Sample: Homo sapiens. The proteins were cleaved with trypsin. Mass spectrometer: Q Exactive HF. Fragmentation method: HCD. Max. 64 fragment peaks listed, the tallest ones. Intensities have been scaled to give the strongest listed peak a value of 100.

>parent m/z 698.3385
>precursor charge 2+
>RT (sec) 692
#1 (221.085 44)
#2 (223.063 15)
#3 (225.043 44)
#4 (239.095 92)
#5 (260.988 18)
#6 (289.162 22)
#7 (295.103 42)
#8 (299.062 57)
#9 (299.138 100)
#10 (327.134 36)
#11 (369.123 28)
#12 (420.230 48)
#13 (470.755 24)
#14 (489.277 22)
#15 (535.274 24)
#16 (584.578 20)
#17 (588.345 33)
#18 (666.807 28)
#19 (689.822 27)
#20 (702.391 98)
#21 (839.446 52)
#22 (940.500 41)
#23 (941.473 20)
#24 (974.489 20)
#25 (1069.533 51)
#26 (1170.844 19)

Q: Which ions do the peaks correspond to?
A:
289.162,y2
299.138,a2
327.134,b2
420.230,y6(2+)
470.755,y7(2+)
489.277,y3
535.274,y8(2+)
588.345,y4
689.822,prec-NH3(2+)
702.391,y5
839.446,y6
940.500,y7
1069.533,y8

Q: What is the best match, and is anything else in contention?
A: YYETHNVK(+72.02)NR
Estimated confidence: 0.90

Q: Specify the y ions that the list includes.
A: y2, y3, y4, y5, y6, y7 and y8.